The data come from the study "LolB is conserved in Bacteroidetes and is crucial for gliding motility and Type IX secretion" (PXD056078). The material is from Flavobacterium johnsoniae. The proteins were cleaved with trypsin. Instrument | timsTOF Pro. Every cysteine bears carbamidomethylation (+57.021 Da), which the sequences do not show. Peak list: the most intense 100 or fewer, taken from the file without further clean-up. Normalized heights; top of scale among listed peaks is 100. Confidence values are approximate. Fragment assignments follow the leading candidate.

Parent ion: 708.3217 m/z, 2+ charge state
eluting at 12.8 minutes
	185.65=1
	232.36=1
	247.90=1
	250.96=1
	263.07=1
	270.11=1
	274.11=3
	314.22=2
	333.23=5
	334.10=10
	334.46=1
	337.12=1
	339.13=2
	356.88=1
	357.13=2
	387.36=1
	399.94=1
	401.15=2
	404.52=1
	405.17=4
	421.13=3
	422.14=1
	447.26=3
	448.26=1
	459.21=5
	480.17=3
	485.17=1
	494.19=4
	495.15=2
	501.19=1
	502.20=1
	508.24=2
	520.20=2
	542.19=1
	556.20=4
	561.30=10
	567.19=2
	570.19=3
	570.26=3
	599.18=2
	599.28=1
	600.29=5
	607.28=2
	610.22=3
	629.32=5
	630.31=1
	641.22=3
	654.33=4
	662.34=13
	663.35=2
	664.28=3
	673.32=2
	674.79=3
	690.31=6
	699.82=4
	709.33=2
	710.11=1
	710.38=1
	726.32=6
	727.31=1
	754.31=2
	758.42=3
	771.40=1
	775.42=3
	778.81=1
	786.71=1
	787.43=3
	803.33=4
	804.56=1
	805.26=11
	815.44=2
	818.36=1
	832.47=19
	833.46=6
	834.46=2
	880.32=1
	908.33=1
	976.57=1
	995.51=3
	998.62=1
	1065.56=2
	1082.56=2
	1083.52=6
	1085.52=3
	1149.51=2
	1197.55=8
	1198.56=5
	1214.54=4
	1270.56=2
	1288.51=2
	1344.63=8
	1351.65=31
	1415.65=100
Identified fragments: 447.26 (y4), 561.30 (y5 +N), 662.34 (y6 +T), 775.42 (y7 +I), 832.47 (y8 +G), 995.51 (y9 +Y), 1082.56 (y10 +S), 1197.55 (y11 +D), 1344.63 (y12 +M[Oxidation]), 334.10 (b3 +AM[Oxidation]D), 641.22 (b6 +SYG), 754.31 (b7 +I), 314.22 (y3-H2O), 815.44 (y8-NH3), 664.28 (y12-NH3^2), 270.11 (b3-CH4SO), 520.20 (b5-CH4SO), 690.31 (b7-CH4SO), 726.32 (a7), 699.82 (precursor-NH3^2), 1415.65 (precursor), 448.26 (y4 isotope), 1198.56 (y11 isotope)
Suggested sequence: AM[Oxidation]DSYGITNDKGK
Assignment confidence: high
Modifications: oxidation on M2 | Formula: C58H94N16O23S | Mass error: -7.8 ppm | Explained intensity: 54% | Precursor neutral mass: 1414.629 Da